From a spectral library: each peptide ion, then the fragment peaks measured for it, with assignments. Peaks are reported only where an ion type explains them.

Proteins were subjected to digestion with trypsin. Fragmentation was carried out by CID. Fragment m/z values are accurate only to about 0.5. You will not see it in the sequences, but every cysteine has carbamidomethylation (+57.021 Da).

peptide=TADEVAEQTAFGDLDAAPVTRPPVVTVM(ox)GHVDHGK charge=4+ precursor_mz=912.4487
516.16 | 7 (b5+)
569.27 | 6 (b6-H2O+)
648.29 | 13 (y18+++ or y12++)
698.38 | 5 (b7-H2O+)
829.03 | 42 (y24+++)
945.37 | 6 (b9+)
971.81 | 87 (y18++)
978.20 | 36 (y28+++)
1007.33 | 20 (y19++)
1020.99 | 31 (y29+++)
1042.85 | 18 (y20++)
1045.00 | 100 (y30+++)
1100.34 | 18 (y21++)
1156.88 | 15 (y22++)
1159.02 | 11 (y33+++)
1242.94 | 25 (y24++)
1316.43 | 11 (y25++)
Reliability: 0.99